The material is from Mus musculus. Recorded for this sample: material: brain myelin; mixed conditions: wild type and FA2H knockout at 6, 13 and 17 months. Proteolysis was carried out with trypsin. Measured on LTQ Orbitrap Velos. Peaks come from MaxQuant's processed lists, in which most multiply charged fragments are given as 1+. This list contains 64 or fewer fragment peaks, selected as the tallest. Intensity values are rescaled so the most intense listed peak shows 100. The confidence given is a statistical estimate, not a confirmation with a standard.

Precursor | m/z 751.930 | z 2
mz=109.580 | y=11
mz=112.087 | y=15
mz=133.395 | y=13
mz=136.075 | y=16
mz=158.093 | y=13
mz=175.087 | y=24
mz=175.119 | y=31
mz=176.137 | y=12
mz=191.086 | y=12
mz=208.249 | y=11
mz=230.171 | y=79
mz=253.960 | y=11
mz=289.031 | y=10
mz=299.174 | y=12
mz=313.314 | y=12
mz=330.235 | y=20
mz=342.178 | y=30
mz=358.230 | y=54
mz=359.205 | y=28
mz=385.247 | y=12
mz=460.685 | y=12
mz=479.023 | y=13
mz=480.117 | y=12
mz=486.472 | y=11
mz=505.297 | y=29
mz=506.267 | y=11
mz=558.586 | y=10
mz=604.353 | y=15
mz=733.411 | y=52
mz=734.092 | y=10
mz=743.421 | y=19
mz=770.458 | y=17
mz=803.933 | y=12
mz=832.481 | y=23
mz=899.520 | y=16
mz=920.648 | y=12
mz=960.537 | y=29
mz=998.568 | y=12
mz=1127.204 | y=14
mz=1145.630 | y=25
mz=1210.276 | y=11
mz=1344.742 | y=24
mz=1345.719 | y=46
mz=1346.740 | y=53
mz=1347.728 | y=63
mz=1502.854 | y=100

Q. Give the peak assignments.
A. 112.087 imm R-NH3 | 158.093 y1-NH3+ | 175.119 y1+ | 230.171 cleaved tag | 299.174 int. VQA | 330.235 a1+ | 342.178 y3-NH3+ | 358.230 b1+ | 359.205 y3+ | 505.297 b2+ | 733.411 b4+ | 743.421 precursor-NH3++ | 770.458 y7+ | 832.481 b5+ | 960.537 b6+ | 998.568 y9+ | 1145.630 y10+ | 1502.854 precursor+

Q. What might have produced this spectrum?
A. [+229.1629]-QFVEVQALPSR, 0.99

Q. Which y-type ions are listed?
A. y1, y3, y7, y9 and y10.